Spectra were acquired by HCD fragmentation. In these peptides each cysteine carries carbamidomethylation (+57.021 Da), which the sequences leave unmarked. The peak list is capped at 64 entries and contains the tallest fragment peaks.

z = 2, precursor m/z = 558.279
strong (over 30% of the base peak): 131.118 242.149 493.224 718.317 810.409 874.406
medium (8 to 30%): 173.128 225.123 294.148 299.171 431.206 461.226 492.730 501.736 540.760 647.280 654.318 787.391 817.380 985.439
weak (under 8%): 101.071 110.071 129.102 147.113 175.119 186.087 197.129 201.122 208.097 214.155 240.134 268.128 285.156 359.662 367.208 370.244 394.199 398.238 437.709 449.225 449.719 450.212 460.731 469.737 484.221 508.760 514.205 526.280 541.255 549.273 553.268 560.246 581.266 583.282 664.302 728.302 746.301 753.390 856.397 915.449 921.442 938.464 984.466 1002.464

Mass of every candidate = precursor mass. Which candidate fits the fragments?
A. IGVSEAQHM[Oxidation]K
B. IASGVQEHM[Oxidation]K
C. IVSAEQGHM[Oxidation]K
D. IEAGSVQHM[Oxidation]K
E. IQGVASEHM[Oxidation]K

Answer: E

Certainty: 99%
Interpreted peaks:
| m/z | ion |
|---|---|
| 101.071 | imm(Q) |
| 110.071 | imm(H) |
| 129.102 | y1-18 |
| 147.113 | y1 |
| 186.087 | int QG |
| 214.155 | a2 |
| 225.123 | b2-17 |
| 242.149 | b2 |
| 285.156 | int QGV |
| 294.148 | y2 |
| 299.171 | b3 |
| 359.662 | y6^2 |
| 367.208 | y3-64 |
| 370.244 | a4 |
| 398.238 | b4 |
| 431.206 | y3 |
| 437.709 | y8^2 |
| 469.737 | y9-64^2 |
| 492.730 | y9-18^2 |
| 493.224 | y9-17^2 |
| 501.736 | y9^2 |
| 526.280 | precursor-64^2 |
| 549.273 | precursor-18^2 |
| 560.246 | y4 |
| 583.282 | y5-64 |
| 647.280 | y5 |
| 654.318 | y6-64 |
| 718.317 | y6 |
| 753.390 | y7-64 |
| 810.409 | y8-64 |
| 817.380 | y7 |
| 856.397 | y8-18 |
| 874.406 | y8 |
| 938.464 | y9-64 |
| 985.439 | y9-17 |
| 1002.464 | y9 |